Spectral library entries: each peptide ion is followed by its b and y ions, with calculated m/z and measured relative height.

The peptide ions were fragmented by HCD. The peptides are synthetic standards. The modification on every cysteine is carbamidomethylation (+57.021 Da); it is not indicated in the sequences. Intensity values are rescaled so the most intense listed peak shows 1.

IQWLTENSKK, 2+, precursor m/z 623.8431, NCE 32
147.1128   0.080 [y1]
242.1499   0.740 [b2]
275.2078   0.040 [y2]
362.2398   0.050 [y3]
410.2322   0.030 [y7++]
428.2292   0.160 [b3]
476.2827   0.100 [y4]
503.2718   0.070 [y8++]
541.3133   0.020 [b4]
567.3011   0.070 [y9++]
605.3253   0.100 [y5]
706.3730   0.400 [y6]
819.4570   0.360 [y7]
1005.5364   1.000 [y8]
1133.5950   0.030 [y9]

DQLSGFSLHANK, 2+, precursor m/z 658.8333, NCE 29
147.1128   0.370 [y1]
244.0928   1.000 [b2]
261.1557   0.100 [y2]
332.1928   0.090 [y3]
357.1768   0.220 [b3]
444.2089   0.060 [b4]
469.2518   0.170 [y4]
480.7485   0.040 [y9++]
537.2905   0.110 [y10++]
582.3358   0.040 [y5]
601.3198   0.050 [y11++]
669.3679   0.130 [y6]
816.4363   0.070 [y7]
873.4577   0.320 [y8]
960.4897   0.620 [y9]
985.4738   0.050 [b9]
1056.5109   0.060 [b10]
1073.5739   0.330 [y10]

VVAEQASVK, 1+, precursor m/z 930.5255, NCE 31
147.1128   0.170 [y1]
199.1441   0.340 [b2]
246.1812   0.080 [y2]
270.1812   0.290 [b3]
333.2133   0.650 [y3]
399.2238   0.530 [b4]
404.2504   1.000 [y4]
527.2824   0.510 [b5]
532.3090   0.870 [y5]
598.3195   0.620 [b6]
661.3515   0.550 [y6]
685.3515   0.390 [b7]
732.3887   0.890 [y7]
784.4199   0.150 [b8]
831.4570   0.150 [y8]

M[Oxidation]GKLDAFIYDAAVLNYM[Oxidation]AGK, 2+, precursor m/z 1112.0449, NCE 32
147.1128   0.361 [y1]
204.1343   0.542 [y2]
205.0641   0.375 [b2]
275.1714   0.861 [y3]
333.1591   0.806 [b3]
422.2068   0.569 [y4]
446.2432   0.694 [b4]
561.2701   1.000 [b5]
585.2701   0.361 [y5]
621.2972   0.264 [b11++]
632.3073   0.667 [b6]
699.3130   0.625 [y6]
779.3756   0.625 [b7]
812.3971   0.889 [y7]
892.4597   0.458 [b8]
911.4655   0.347 [y8]
982.5026   0.514 [y9]
1053.5398   0.486 [y10]
1055.5231   0.361 [b9]
1168.5667   0.403 [y11]
1170.5499   0.472 [b10]
1331.6300   0.736 [y12]
1444.7141   0.292 [y13]
1591.7825   0.278 [y14]

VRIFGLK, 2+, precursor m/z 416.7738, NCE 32
147.1128   0.820 [y1]
256.1768   0.120 [b2]
260.1969   0.090 [y2]
287.1790   0.010 [b5++]
317.2183   0.320 [y3]
367.2396   0.010 [y6++]
369.2609   0.050 [b3]
464.2867   0.050 [y4]
516.3293   0.080 [b4]
573.3508   1.000 [b5]
577.3708   0.060 [y5]
686.4348   0.570 [b6]
733.4719   0.020 [y6]

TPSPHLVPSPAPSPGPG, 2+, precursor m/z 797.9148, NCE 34
173.0921   0.770 [y2]
199.1077   0.020 [b2]
230.1135   0.300 [y3]
286.1397   0.010 [b3]
327.1663   1.000 [y4]
414.1983   0.060 [y5]
511.2511   0.140 [y6]
520.2514   0.060 [b5]
582.2882   0.010 [y7]
633.3355   0.180 [b6]
679.3409   0.040 [y8]
732.4039   0.370 [b7]
863.4258   0.030 [y10]
916.4887   0.040 [b9]
1084.5786   0.130 [b11]
1268.6633   0.080 [b13]
1422.7375   0.020 [b15]

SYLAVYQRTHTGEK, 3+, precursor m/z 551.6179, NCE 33
147.1128   0.090 [y1]
251.1026   0.370 [b2]
276.1554   0.020 [y2]
333.1768   0.090 [y3]
364.1867   0.080 [b3]
434.2245   0.100 [y4]
435.2238   0.030 [b4]
478.7491   0.020 [y8++]
560.2807   0.220 [y9++]
571.2834   0.020 [y5]
609.8149   0.320 [y10++]
610.3146   0.170 [b10++]
645.3335   0.820 [y11++]
672.3311   0.020 [y6]
689.3491   0.030 [b12++]
701.8755   1.000 [y12++]
753.8704   0.010 [b13++]
783.4072   0.040 [y13++]
828.4323   0.030 [y7]
956.4908   0.040 [y8]
1119.5542   0.060 [y9]
1218.6226   0.010 [y10]